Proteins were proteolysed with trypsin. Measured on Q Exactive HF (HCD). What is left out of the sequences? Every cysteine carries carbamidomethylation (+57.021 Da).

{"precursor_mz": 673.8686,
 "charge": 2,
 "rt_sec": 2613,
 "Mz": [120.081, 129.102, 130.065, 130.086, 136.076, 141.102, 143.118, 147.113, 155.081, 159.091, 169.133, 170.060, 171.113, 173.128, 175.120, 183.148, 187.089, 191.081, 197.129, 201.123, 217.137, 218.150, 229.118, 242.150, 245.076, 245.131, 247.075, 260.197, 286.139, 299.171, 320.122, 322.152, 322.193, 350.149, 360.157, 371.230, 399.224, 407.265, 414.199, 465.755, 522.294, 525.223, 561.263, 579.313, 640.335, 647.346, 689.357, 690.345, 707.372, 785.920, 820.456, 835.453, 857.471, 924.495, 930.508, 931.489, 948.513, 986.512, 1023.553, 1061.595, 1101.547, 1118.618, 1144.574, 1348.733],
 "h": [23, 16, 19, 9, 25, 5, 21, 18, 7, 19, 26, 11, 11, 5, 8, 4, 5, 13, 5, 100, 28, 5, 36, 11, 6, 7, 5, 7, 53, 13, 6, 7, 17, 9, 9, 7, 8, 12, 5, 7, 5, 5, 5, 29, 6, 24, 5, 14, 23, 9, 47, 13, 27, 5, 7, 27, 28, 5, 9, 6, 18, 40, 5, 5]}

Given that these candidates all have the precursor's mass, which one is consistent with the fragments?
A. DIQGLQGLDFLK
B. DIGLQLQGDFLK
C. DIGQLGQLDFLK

B, sequence DIGLQLQGDFLK.

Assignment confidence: 0.99
Peaks accounted for: 120.081 = imm F | 129.102 = y1-H2O | 130.086 = y1-NH3 | 143.118 = internal-IG-CO | 147.113 = y1 | 171.113 = internal-IG | 201.123 = a2 | 229.118 = b2 | 242.150 = internal-LQ | 260.197 = y2 | 286.139 = b3 | 299.171 = internal-GLQ | 320.122 = internal-GDF | 371.230 = a4 | 399.224 = b4 | 407.265 = y3 | 414.199 = internal-LQGD | 465.755 = y8-H2O^2+ | 522.294 = y4 | 579.313 = y5 | 689.357 = y6-H2O | 690.345 = y6-NH3 | 707.372 = y6 | 820.456 = y7 | 930.508 = y8-H2O | 931.489 = y8-NH3 | 948.513 = y8 | 1061.595 = y9 | 1118.618 = y10